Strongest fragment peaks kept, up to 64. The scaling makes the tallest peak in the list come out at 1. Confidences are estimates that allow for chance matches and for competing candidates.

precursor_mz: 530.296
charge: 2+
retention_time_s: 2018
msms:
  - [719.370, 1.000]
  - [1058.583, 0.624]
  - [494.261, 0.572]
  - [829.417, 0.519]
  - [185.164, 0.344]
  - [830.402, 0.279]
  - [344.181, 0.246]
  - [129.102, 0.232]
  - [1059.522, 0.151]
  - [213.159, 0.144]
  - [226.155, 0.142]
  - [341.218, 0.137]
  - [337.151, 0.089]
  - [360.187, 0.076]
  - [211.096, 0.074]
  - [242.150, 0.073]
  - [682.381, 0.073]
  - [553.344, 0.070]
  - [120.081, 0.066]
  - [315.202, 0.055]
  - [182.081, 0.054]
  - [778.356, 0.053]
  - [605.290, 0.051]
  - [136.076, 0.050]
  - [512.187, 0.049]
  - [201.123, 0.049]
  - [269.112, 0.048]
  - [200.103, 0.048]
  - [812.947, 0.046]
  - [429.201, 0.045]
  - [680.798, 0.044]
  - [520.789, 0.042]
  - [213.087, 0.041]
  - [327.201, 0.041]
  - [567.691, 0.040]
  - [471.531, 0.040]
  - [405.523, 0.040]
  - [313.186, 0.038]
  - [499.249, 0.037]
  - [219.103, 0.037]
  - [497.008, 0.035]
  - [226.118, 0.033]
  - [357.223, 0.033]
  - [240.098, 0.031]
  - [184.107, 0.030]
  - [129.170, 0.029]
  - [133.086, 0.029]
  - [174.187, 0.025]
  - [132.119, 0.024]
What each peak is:
* 182.081 = y1
* 269.112 = y2
* 494.261 = y4
* 719.370 = y6
* 360.187 = y6++
* 213.159 = b2
* 341.218 = b3
* 605.290 = y5-NH3
* 829.417 = y7-H2O
* 830.402 = y7-NH3
* 185.164 = a2
* 226.118 = int(QP)
* 226.155 = int(PK)
* 242.150 = int(LQ)
* 313.186 = int(PKS)
* 136.076 = imm(Y)
Rank 1: VLQPQPKSY (99%)
Modifications: none
Molecular formula: C49H78N12O14
Backbone bonds with an ion: 5 of 8
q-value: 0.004
Neutral mass: 1058.577 Da

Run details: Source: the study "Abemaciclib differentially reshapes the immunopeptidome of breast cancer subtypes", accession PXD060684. The material is from Homo sapiens. Conditions of this sample: strain: CAMA-1; material: cell line; health: breast adenocarcinoma (HR+); treatment: abemaciclib. No enzymatic digestion preceded the measurement of these peptides. The peptides were measured on LTQ FT.